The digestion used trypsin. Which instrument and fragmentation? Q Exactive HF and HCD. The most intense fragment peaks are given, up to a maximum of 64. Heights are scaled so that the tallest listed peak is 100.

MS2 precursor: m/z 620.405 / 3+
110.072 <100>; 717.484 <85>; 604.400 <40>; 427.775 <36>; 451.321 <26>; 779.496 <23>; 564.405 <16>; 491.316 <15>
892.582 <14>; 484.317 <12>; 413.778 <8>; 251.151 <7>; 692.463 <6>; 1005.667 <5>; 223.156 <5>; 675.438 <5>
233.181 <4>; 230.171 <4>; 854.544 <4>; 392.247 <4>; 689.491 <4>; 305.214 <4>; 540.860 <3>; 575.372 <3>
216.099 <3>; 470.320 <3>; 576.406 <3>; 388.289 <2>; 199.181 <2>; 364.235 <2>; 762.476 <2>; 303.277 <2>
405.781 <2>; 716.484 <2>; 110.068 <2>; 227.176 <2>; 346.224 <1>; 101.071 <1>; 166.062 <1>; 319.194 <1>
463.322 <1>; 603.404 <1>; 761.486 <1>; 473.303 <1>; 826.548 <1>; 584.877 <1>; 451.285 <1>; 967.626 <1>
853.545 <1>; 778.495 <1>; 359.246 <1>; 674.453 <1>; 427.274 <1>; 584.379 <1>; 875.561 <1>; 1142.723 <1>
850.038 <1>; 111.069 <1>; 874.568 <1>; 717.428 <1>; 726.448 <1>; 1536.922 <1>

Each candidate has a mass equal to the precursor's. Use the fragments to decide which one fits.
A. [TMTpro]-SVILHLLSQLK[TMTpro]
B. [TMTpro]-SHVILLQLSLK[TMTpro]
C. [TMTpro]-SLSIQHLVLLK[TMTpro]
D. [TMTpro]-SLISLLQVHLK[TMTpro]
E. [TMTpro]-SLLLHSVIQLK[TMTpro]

It is A, [TMTpro]-SVILHLLSQLK[TMTpro]. Count of matched b and y ions: 17 for A, 9 for B, 3 for C, 3 for D and 5 for E.

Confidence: confident
Explained peaks: 101.07 imm. Q; 110.07 imm. H; 199.18 IL-CO internal; 216.10 SQ internal; 223.16 LH-CO internal; 227.18 IL internal; 251.15 LH internal; 305.21 intact tag; 364.24 ILH internal; 392.25 b1; 427.78 b5++; 451.32 y1; 463.32 a2; 473.30 b2-H2O; 484.32 b6++; 491.32 b2; 540.86 b7++; 564.41 y2; 575.37 b8-H2O++; 576.41 a3; 584.38 b8++; 584.88 b8++ 13C; 604.40 b3; 674.45 y3-H2O; 675.44 y3-NH3; 689.49 a4; 692.46 y3; 717.48 b4; 761.49 y4-H2O; 762.48 y4-NH3; 779.50 y4; 826.55 a5; 854.54 b5; 874.57 y5-H2O; 875.56 y5-NH3; 892.58 y5; 967.63 b6; 1005.67 y6; 1142.72 y7